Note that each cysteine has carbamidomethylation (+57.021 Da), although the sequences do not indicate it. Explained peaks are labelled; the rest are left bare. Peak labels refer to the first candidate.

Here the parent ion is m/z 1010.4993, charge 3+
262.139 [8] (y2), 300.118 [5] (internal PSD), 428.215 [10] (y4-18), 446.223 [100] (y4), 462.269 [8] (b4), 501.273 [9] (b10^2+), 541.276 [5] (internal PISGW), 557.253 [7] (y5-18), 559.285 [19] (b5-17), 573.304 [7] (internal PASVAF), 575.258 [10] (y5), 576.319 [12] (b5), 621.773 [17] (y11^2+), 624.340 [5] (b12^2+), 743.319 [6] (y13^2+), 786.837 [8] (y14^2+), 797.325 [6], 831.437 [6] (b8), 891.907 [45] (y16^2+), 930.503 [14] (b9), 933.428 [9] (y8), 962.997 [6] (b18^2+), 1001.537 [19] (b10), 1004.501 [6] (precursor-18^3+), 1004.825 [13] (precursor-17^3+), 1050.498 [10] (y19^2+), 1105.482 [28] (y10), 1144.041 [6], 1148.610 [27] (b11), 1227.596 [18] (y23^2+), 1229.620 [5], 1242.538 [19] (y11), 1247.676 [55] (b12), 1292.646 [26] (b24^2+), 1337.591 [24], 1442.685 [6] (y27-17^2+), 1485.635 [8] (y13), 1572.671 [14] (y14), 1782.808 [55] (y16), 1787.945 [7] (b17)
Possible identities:
* KIGYNPASVAFVPISGWHGDNMLEPSDK: very high
Mods: none; Precursor error: +0.3 ppm; Cleavages seen: 15 of 27; Stretches of unproven order: K1-Y4, P6-S8, P13-I14, G16-W17, G19-D20, N21-L23, P25-S26, D27-K28

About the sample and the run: Sample details: material: salivary glands (mature females); extract: soluble protein, trypsin digest. Proteins were digested with trypsin. Data acquired on Q Exactive Plus.